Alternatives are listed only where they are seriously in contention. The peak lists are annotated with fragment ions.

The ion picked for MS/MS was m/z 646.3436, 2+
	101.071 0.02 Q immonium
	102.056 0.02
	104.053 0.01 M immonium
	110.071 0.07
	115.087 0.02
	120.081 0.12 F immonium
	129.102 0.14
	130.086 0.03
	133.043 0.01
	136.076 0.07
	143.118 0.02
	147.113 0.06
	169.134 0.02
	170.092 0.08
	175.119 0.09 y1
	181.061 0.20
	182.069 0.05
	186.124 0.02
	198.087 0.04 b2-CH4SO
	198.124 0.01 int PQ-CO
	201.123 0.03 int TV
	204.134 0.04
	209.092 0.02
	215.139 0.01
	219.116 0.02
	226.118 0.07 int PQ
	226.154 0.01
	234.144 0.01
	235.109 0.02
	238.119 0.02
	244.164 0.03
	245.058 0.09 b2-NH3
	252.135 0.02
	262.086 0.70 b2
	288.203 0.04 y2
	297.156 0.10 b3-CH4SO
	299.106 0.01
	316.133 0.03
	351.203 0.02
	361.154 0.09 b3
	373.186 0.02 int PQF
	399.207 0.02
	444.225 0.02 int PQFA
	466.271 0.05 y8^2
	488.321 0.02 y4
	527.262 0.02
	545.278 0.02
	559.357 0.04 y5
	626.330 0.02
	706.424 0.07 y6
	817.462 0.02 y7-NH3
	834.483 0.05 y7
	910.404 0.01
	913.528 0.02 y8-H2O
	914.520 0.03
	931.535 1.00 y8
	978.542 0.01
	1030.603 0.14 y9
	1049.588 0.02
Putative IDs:
* NM[+15.9949]VPQFATVLR (99%)
Mods: oxidation on M2; Precursor error: -2.2 ppm; Share of listed intensity explained: 70%; Bond coverage: 8 of 10; Neutral mass: 1290.673 Da

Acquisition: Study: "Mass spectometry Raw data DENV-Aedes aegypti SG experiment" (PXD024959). The study's record names Aedes aegypti and Dengue virus. The proteins had been digested by trypsin.